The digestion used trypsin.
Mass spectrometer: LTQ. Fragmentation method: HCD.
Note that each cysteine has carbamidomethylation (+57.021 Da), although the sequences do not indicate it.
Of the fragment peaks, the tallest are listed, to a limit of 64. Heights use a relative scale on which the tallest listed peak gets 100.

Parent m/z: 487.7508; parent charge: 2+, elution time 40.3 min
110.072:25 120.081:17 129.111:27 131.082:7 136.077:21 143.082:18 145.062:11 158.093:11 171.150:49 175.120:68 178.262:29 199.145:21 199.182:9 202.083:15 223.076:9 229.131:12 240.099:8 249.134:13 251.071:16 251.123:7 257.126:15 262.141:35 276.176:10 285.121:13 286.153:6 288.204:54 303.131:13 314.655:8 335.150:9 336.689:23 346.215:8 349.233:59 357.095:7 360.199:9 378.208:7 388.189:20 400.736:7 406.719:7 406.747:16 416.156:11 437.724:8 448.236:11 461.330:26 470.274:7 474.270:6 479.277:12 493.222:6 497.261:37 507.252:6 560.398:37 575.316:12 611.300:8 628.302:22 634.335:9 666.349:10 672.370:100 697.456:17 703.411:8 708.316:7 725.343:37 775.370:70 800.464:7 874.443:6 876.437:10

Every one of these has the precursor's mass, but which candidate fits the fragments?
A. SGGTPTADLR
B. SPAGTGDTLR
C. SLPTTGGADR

A fits best.

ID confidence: 99%
Explained peaks: 145.062: b2+, 158.093: y1-NH3+, 175.120: y1+, 202.083: b3+, 285.121: b4-H2O+, 288.204: y2+, 303.131: b4+, 336.689: y6++, 378.208: y7-H2O++, 406.719: y8-H2O++, 474.270: y4+, 575.316: y5+, 672.370: y6+